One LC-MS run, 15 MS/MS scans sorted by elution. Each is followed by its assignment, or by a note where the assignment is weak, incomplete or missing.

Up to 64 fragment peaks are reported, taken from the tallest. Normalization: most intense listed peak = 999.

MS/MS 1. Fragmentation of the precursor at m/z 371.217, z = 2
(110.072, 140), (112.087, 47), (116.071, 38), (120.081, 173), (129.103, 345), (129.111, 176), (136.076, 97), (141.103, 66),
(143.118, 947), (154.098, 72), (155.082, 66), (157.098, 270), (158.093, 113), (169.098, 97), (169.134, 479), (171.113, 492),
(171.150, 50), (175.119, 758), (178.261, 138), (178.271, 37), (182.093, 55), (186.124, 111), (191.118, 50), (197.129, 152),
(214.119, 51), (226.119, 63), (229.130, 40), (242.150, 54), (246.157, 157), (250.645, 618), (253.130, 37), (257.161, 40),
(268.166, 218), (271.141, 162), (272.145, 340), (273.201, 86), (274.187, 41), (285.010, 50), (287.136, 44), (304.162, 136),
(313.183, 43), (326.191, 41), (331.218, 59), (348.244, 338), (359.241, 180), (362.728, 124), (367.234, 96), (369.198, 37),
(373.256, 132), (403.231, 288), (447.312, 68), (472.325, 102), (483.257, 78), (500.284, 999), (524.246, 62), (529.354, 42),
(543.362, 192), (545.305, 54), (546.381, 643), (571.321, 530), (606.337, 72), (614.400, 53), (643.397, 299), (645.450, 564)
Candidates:
- GLAPVER: moderate
Observed mass: 740.419 Da
Identified fragments: 175.119 -> y1 +R, 304.162 -> y2 +E, 403.231 -> y3 +V, 500.284 -> y4 +P, 250.645 -> y4²⁺, 571.321 -> y5 +A, 171.113 -> b2 +GL, 242.150 -> b3 +A, 158.093 -> y1-NH3, 287.136 -> y2-NH3, 483.257 -> y4-NH3, 143.118 -> a2, 141.103 -> internal AP-CO, 169.098 -> internal AP, 169.134 -> internal PV-CO, 197.129 -> internal PV, 268.166 -> internal APV, 112.087 -> Imm-R-NH3

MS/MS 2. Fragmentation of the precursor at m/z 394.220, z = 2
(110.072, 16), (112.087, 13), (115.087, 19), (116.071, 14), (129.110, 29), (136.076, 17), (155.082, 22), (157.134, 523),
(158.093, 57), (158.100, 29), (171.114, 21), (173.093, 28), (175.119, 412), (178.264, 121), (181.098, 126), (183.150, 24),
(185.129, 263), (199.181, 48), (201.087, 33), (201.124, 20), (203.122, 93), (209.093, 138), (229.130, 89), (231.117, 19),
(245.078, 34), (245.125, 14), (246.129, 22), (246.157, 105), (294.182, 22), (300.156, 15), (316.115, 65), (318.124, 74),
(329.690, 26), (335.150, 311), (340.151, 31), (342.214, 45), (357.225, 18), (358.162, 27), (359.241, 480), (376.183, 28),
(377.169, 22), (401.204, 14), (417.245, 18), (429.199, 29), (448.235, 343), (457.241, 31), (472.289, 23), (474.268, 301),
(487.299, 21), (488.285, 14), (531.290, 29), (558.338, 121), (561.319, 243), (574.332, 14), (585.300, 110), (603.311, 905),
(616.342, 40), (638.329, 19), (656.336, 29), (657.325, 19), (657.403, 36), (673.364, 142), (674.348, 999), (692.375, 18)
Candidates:
- LAEDLAR: low
- IAEDLAR: low
Observed mass: 786.425 Da
Identified fragments (top candidate): 175.119 -> y1 +R, 246.157 -> y2 +A, 359.241 -> y3 +L, 474.268 -> y4 +D, 603.311 -> y5 +E, 674.348 -> y6 +A, 185.129 -> b2 +LA, 429.199 -> b4 +ED, 158.093 -> y1-NH3, 229.130 -> y2-NH3, 342.214 -> y3-NH3, 457.241 -> y4-NH3, 585.300 -> y5-H2O, 656.336 -> y6-H2O, 657.325 -> y6-NH3, 157.134 -> a2, 401.204 -> a4, 173.093 -> internal AE-CO, 201.087 -> internal AE, 245.078 -> internal ED, 300.156 -> internal DLA, 316.115 -> internal AED, 340.151 -> internal EDL-H2O, 358.162 -> internal EDL, 112.087 -> Imm-R-NH3

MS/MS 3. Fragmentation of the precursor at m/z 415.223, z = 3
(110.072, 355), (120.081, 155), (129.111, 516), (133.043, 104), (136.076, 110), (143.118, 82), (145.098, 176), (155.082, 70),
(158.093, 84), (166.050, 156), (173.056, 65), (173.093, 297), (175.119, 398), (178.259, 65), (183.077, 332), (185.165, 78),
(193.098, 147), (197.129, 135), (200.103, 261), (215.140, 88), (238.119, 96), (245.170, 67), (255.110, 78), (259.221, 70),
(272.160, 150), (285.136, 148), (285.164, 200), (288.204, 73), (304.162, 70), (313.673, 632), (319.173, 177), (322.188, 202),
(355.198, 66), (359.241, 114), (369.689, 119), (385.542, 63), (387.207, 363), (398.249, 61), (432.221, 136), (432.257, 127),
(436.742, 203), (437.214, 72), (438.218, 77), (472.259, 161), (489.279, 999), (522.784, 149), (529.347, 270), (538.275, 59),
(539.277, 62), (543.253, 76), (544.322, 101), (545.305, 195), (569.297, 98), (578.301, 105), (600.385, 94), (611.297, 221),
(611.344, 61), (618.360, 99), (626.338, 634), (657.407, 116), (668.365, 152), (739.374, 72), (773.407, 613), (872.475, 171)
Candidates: none found
Observed mass: 1242.647 Da

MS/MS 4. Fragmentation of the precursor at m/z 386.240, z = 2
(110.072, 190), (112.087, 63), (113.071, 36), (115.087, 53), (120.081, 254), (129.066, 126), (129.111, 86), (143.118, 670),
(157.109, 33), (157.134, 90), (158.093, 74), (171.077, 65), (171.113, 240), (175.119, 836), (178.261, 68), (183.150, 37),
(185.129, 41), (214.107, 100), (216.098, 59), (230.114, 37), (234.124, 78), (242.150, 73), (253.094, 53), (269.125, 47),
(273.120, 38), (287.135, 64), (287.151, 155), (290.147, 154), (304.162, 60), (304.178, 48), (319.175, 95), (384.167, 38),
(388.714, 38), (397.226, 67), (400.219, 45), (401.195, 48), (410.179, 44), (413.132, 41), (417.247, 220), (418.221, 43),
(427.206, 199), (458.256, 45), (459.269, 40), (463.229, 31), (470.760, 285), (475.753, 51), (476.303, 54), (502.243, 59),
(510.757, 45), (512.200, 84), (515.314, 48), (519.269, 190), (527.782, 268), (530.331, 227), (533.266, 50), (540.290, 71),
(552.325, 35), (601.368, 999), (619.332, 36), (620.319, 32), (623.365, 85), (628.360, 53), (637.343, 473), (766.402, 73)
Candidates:
- AVALIER: moderate
Observed mass: 770.465 Da
Identified fragments: 175.119 -> y1 +R, 304.162 -> y2 +E, 417.247 -> y3 +I, 530.331 -> y4 +L, 601.368 -> y5 +A, 171.113 -> b2 +AV, 242.150 -> b3 +A, 157.109 -> y1-H2O, 158.093 -> y1-NH3, 287.135 -> y2-NH3, 400.219 -> y3-NH3, 143.118 -> a2, 157.134 -> internal AL-CO, 185.129 -> internal AL, 112.087 -> Imm-R-NH3

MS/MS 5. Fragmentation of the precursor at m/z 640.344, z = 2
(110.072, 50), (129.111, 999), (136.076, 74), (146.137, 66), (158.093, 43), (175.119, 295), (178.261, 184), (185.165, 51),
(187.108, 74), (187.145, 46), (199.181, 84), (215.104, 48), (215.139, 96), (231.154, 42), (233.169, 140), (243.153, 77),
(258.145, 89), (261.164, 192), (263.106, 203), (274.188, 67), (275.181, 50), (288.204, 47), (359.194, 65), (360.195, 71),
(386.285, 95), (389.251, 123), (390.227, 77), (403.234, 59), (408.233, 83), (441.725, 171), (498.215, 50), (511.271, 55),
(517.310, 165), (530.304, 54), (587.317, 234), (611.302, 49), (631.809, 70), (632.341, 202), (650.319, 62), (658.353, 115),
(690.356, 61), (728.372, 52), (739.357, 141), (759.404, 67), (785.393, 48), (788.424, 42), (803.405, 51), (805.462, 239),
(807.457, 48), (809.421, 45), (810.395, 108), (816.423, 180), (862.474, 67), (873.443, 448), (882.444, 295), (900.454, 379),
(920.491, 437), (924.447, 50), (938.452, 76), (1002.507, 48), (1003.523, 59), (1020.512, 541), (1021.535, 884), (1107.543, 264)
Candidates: no reliable match
Observed mass: 1278.673 Da

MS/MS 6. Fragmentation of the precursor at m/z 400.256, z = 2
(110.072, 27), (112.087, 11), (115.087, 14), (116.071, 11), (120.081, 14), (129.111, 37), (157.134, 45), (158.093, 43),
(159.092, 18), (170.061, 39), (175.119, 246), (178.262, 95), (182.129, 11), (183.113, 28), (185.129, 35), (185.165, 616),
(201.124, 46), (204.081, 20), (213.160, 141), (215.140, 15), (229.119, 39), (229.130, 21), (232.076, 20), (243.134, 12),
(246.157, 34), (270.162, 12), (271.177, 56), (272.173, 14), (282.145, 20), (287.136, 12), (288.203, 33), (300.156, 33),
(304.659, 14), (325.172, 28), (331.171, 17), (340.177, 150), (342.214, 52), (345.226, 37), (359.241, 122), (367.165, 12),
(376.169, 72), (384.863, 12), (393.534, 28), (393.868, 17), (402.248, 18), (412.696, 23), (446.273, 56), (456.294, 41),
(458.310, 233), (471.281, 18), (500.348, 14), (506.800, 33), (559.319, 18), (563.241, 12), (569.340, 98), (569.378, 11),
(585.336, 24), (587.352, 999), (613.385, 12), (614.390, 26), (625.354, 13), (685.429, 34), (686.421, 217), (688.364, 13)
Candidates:
- LVEVALR: high
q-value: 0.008
From protein: 4-hydroxy-3-methylbut-2-enyl diphosphate reductase (ispH, B3PSB9)
Observed mass: 798.497 Da
Order not fixed by the main ion series: none
Identified fragments: 175.119 -> y1 +R, 288.203 -> y2 +L, 359.241 -> y3 +A, 458.310 -> y4 +V, 587.352 -> y5 +E, 686.421 -> y6 +V, 213.160 -> b2 +LV, 158.093 -> y1-NH3, 271.177 -> y2-NH3, 342.214 -> y3-NH3, 569.340 -> y5-H2O, 185.165 -> a2, 157.134 -> internal AL-CO, 185.129 -> internal AL, 201.124 -> internal VE-CO, 229.119 -> internal VE, 282.145 -> internal EVA-H2O, 300.156 -> internal EVA, 112.087 -> Imm-R-NH3

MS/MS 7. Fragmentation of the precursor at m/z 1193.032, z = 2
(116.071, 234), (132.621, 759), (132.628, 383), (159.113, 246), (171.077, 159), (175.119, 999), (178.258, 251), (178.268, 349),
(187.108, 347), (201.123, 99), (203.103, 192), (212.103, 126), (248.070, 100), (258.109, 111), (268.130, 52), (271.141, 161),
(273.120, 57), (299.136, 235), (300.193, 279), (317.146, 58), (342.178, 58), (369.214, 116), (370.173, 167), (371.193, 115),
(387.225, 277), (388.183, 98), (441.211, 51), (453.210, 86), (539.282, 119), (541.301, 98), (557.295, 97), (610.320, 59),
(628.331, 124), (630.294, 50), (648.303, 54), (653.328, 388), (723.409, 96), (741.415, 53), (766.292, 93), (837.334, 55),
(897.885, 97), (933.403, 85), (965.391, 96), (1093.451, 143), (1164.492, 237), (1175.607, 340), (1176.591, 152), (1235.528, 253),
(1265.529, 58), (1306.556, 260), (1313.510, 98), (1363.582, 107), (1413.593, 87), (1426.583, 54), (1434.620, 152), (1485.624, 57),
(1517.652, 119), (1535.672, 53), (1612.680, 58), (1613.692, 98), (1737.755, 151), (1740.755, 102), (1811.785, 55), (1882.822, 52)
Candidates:
- SVLSC[+57.0215]TPNC[+57.0215]EQHAQQAAAGATSP: very high
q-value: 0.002
From protein: Hypothetical conserved protein (RHE_CH00201, Q2KDR1)
Observed mass: 2384.049 Da
Order not fixed by the main ion series: S1-V2, C5-T6, P7-H12, A13-Q14, A18-T21
Identified fragments: 116.071 -> y1 +P, 203.103 -> y2 +S, 1737.755 -> y17, 187.108 -> b2 +SV, 300.193 -> b3 +L, 387.225 -> b4 +S, 648.303 -> b6 +C[+57.0215]T, 1413.593 -> b12, 1612.680 -> b14 +AQ, 1740.755 -> b15 +Q, 1811.785 -> b16 +A, 1882.822 -> b17 +A, 369.214 -> b4-H2O, 630.294 -> b6-H2O, 897.885 -> b16-NH3²⁺, 933.403 -> b17-NH3²⁺, 159.113 -> a2, 271.141 -> internal QAA, 317.146 -> internal GATS, 342.178 -> internal QAAA, 766.292 -> internal PNC[+57.0215]EQH, 1613.692 -> b14 iso1

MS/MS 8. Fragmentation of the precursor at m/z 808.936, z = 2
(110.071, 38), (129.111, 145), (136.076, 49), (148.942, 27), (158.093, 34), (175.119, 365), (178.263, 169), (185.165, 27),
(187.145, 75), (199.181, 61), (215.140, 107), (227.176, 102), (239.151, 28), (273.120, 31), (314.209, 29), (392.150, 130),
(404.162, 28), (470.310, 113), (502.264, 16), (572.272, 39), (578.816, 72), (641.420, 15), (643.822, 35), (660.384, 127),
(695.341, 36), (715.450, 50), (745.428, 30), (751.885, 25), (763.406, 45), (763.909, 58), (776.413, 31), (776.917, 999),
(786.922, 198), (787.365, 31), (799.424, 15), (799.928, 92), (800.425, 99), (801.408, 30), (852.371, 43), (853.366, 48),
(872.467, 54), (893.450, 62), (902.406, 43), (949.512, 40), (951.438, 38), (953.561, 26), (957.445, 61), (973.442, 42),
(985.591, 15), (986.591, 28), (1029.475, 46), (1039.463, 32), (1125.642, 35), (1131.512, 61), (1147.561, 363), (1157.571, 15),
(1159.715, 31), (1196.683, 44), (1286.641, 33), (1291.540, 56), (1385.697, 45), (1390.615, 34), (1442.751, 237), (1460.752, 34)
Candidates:
- TIVRPVVGMTAAMDR: very high
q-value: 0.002
From protein: Methyl-accepting chemotaxis protein (mcpU, Q2KBR3)
Observed mass: 1615.857 Da
Order not fixed by the main ion series: T1-I2, P5-V6, G8-M9, T10-A11, M13-D14
Identified fragments: 175.119 -> y1 +R, 852.371 -> y8, 951.438 -> y9 +V, 1147.561 -> y11 +PV, 215.140 -> b2 +TI, 314.209 -> b3 +V, 470.310 -> b4 +R, 953.561 -> b9, 1125.642 -> b11 +TA, 1196.683 -> b12 +A, 1442.751 -> b14 +MD, 158.093 -> y1-NH3, 273.120 -> y2-NH3, 404.162 -> y3-NH3, 1286.641 -> y12-NH3, 643.822 -> y12-NH3²⁺, 1385.697 -> y13-NH3, 187.145 -> a2, 799.928 -> precursor-H2O²⁺, 800.425 -> precursor-NH3²⁺

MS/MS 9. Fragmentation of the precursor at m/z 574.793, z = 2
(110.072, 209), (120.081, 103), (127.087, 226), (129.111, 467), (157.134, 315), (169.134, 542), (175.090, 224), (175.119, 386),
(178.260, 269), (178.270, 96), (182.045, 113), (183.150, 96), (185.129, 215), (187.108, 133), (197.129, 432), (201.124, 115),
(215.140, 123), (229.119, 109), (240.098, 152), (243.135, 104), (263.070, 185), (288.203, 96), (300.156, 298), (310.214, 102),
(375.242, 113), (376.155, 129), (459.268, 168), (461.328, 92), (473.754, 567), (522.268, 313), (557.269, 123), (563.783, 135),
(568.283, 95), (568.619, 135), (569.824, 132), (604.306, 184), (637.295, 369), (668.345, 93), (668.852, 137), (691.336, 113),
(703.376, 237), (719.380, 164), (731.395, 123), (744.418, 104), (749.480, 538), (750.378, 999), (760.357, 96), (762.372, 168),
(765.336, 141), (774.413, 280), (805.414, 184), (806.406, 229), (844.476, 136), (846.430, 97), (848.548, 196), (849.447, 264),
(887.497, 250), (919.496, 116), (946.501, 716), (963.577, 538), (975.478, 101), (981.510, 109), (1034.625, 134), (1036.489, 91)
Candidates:
- AMPVLDYSPR: very high
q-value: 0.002
From protein: Hypothetical conserved protein (RHE_CH01516, Q2KA17)
Observed mass: 1147.571 Da
Order not fixed by the main ion series: A1-M2, Y7-P9
Identified fragments: 175.119 -> y1 +R, 522.268 -> y4 +YSP, 637.295 -> y5 +D, 750.378 -> y6 +L, 849.447 -> y7 +V, 946.501 -> y8 +P, 473.754 -> y8²⁺, 175.090 -> a2, 310.214 -> internal PVL

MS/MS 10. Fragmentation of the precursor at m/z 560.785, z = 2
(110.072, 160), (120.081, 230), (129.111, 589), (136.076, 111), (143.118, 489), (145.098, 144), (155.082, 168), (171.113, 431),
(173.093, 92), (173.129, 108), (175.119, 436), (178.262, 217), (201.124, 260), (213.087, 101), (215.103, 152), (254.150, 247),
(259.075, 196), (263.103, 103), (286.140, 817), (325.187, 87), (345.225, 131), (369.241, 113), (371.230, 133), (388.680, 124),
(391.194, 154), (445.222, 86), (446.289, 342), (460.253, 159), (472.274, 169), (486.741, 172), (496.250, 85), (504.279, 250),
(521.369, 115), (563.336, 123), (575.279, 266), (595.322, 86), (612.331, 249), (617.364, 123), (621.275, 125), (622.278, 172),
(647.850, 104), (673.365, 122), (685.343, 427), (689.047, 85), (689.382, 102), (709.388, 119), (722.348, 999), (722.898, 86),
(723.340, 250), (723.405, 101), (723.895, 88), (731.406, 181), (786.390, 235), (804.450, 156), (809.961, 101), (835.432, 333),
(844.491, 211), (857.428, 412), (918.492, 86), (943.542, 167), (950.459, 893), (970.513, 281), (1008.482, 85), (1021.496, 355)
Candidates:
- VADIFDDAVR: very high
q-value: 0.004
From protein: Probable transcriptional regulator protein, TetR family (RHE_CH00799, Q2KC26)
Observed mass: 1119.555 Da
Order not fixed by the main ion series: A8-V9
Identified fragments: 175.119 -> y1 +R, 345.225 -> y3 +AV, 460.253 -> y4 +D, 575.279 -> y5 +D, 722.348 -> y6 +F, 835.432 -> y7 +I, 950.459 -> y8 +D, 1021.496 -> y9 +A, 171.113 -> b2 +VA, 286.140 -> b3 +D, 143.118 -> a2, 120.081 -> Imm-F

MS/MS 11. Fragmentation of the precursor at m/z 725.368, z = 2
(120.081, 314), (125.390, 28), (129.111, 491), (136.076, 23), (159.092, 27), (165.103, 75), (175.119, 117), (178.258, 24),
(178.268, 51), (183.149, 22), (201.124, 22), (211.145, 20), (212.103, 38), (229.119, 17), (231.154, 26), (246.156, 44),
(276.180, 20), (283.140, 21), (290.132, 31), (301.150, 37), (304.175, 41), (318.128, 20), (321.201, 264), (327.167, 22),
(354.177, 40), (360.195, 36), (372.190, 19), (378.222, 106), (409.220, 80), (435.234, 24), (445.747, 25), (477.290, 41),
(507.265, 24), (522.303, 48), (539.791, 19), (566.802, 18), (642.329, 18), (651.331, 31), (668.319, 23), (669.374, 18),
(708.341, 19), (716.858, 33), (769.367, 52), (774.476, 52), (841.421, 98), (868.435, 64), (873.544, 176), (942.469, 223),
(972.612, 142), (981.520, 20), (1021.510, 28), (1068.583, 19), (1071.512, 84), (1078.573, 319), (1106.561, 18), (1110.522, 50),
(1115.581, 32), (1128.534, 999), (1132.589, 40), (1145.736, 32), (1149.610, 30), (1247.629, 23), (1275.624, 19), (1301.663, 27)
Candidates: no confident match
Observed mass: 1448.721 Da
Several fragments fit a peptide of similar m/z: GTAAAPIVTGGFTMR (2+, m/z 725.38): 175.119 -> y1, 301.150 -> b4, 372.190 -> b5, 668.319 -> y6, 769.367 -> y7, 868.435 -> y8, 981.520 -> y9, 1078.573 -> y10, 1149.610 -> y11

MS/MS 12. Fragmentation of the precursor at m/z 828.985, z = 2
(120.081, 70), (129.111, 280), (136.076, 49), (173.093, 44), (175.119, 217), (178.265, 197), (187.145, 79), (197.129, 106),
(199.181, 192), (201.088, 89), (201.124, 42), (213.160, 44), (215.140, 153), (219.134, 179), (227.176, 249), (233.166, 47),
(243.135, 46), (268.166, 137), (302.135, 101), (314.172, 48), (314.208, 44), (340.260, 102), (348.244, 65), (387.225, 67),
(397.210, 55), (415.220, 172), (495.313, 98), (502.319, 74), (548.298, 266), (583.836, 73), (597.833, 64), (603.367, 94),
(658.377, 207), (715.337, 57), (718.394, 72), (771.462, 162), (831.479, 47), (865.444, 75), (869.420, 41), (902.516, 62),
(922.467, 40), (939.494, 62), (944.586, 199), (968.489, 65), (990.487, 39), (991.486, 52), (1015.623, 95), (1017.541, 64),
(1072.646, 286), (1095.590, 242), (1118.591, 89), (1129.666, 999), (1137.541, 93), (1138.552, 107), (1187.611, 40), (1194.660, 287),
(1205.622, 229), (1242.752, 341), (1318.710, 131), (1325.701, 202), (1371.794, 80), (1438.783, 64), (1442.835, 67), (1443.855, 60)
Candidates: unassigned
Observed mass: 1655.955 Da

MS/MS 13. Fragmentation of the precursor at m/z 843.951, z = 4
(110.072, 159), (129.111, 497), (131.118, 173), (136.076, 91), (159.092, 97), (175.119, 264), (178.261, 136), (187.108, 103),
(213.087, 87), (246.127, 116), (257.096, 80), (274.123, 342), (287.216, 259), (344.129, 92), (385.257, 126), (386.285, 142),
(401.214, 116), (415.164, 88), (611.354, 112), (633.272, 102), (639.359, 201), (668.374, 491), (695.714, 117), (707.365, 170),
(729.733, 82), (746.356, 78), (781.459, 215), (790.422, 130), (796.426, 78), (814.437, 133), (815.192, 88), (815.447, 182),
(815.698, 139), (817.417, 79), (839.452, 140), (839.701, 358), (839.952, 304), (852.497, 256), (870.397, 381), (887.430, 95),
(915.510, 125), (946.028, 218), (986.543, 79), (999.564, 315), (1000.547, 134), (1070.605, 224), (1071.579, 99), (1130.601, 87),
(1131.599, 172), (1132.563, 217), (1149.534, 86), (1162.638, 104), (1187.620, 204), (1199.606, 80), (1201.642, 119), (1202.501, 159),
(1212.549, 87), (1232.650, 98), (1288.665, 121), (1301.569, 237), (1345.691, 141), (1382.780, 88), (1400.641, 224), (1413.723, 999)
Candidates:
- DAPIRPSDRPYPLVLLSHGTGGSAAGLEWLAR: high
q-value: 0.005
From protein: Hypothetical conserved protein (RHE_CH01649, Q2K9N8)
Observed mass: 3371.775 Da
Order not fixed by the main ion series: A2-S17, G22-S23, A25-A31
Identified fragments: 175.119 -> y1 +R, 915.510 -> y8, 986.543 -> y9 +A, 1130.601 -> y11 +GS, 1187.620 -> y12 +G, 1288.665 -> y13 +T, 1345.691 -> y14 +G, 815.192 -> y31⁴⁺, 946.028 -> b17²⁺, 695.714 -> b19³⁺ +HG, 796.426 -> b23³⁺, 839.452 -> precursor-H2O⁴⁺, 839.701 -> precursor-NH3⁴⁺, 110.072 -> Imm-H, 136.076 -> Imm-Y, 159.092 -> Imm-W, 815.447 -> y31⁴⁺ iso1, 815.698 -> y31⁴⁺ iso2, 839.952 -> precursor-NH3⁴⁺ iso1
Likely interfering peptide: LC[+57.0215]PDMAFAIGPLPER (2+, m/z 843.92): 274.123 -> b2, 401.214 -> y3, 611.354 -> y5, 668.374 -> y6, 781.459 -> y7, 852.497 -> y8, 999.564 -> y9, 1070.605 -> y10, 1201.642 -> y11, 1413.723 -> y13

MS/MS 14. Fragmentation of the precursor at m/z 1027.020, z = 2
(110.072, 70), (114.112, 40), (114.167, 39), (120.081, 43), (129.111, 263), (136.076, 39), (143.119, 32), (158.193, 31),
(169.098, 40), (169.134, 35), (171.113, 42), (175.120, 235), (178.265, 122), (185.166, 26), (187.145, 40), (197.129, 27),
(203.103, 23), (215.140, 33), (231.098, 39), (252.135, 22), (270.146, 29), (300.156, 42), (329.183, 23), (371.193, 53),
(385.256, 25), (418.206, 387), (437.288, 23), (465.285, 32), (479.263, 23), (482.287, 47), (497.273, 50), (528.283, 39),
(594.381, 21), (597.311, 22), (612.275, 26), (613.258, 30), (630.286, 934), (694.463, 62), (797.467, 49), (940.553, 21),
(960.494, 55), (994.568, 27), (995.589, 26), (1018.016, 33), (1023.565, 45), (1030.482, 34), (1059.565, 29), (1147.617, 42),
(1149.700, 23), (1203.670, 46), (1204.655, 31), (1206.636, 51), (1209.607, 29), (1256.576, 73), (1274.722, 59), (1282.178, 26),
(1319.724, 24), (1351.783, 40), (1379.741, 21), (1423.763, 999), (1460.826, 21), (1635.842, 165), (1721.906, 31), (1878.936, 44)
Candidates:
- [-17.0265]-QVIFGIRPEALTDPDGADR: high
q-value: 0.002
Observed mass: 2052.025 Da
Order not fixed by the main ion series: Q1-G5, I6-R7, P8-E9, A10-D13, P14-D15, G16-D18
Identified fragments: 175.120 -> y1 +R, 418.206 -> y4 +GAD, 630.286 -> y6 +PD, 1030.482 -> y10, 1256.576 -> y12 +PE, 528.283 -> b5, 797.467 -> b7 +IR, 1023.565 -> b9 +PE, 1423.763 -> b13, 1635.842 -> b15 +PD, 1878.936 -> b18 +GAD, 612.275 -> y6-H2O, 613.258 -> y6-NH3, 1018.016 -> precursor-H2O²⁺, 143.119 -> internal GI-CO, 171.113 -> internal GI, 187.145 -> internal LT-CO, 197.129 -> internal LT-H2O, 215.140 -> internal LT, 120.081 -> Imm-F

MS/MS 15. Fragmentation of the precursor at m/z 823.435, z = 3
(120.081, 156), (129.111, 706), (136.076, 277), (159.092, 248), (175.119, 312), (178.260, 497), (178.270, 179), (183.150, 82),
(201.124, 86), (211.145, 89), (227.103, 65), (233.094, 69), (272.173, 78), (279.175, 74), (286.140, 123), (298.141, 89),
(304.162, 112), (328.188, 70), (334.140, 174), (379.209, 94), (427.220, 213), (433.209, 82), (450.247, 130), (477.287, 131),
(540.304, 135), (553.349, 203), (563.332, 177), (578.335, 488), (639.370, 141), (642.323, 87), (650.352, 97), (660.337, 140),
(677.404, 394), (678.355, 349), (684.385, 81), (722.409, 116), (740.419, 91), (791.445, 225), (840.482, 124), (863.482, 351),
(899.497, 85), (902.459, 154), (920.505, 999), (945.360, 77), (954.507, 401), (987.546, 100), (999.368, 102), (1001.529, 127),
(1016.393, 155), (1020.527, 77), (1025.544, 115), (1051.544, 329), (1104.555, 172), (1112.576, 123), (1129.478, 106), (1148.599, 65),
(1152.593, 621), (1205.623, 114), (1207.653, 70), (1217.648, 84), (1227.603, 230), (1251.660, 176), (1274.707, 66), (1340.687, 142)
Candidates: no confident match
Observed mass: 2467.283 Da

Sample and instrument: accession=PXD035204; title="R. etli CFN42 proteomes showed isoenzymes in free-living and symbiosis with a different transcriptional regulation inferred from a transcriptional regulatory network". The biological material was derived from Rhizobium etli CFN 42. Digest: trypsin. Mass spectrometer: LTQ. Fragmentation method: HCD.